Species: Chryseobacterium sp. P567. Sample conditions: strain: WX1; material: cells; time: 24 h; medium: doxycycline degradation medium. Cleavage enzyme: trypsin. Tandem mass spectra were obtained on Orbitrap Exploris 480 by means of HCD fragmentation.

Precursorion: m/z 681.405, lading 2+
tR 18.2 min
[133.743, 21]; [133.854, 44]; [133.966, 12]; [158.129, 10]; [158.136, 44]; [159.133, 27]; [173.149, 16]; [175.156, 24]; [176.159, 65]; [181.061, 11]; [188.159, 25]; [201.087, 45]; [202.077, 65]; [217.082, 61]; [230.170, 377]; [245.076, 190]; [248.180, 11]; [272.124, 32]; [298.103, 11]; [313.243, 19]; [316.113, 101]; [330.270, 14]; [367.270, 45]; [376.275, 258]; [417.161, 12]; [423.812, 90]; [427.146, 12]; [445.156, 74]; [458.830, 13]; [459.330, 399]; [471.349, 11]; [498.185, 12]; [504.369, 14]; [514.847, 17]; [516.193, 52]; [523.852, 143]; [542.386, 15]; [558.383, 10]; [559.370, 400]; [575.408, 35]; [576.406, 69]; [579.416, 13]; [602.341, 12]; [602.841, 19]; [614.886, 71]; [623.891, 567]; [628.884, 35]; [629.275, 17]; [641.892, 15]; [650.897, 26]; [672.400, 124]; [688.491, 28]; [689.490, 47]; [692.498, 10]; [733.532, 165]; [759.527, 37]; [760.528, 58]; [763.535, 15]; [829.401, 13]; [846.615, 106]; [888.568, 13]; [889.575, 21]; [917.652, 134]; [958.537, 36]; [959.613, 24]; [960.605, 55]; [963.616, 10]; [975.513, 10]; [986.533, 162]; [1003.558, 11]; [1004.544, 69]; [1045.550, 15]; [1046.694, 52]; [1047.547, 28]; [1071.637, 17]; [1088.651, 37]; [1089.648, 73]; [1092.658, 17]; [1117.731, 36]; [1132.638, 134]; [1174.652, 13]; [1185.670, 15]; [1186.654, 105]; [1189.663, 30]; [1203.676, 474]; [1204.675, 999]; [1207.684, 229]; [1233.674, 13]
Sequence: DEAEALK[+229.1629]K[+229.1629]
Confidence in the match: 99%
Modifications: a TMT 6/10/11-plex tag on K7 and a TMT 6/10/11-plex tag on K8 | Elemental formula: C54[13C]8H106N12[15N]2O19 | Share of listed intensity explained: 52% | Observed mass: 1360.795 Da | Residues the ladder does not order: none
Fragment matches: 376.28 -> y(1), 733.53 -> y(2), 846.62 -> y(3), 917.65 -> y(4), 459.33 -> y(4) 2+, 1046.69 -> y(5), 523.85 -> y(5) 2+, 1117.73 -> y(6), 559.37 -> y(6) 2+, 623.89 -> y(7) 2+, 245.08 -> b(2), 316.11 -> b(3), 445.16 -> b(4), 516.19 -> b(5), 629.28 -> b(6), 986.53 -> b(7), 514.85 -> y(5)-H2O 2+, 614.89 -> y(7)-H2O 2+, 298.10 -> b(3)-H2O, 427.15 -> b(4)-H2O, 498.19 -> b(5)-H2O, 217.08 -> a(2), 417.16 -> a(4), 958.54 -> a(7), 672.40 -> precursor-H2O 2+, 201.09 -> int EA, 272.12 -> int AEA, 471.35 -> int LK[+229.1629], 542.39 -> int ALK[+229.1629], 230.17 -> cleaved tag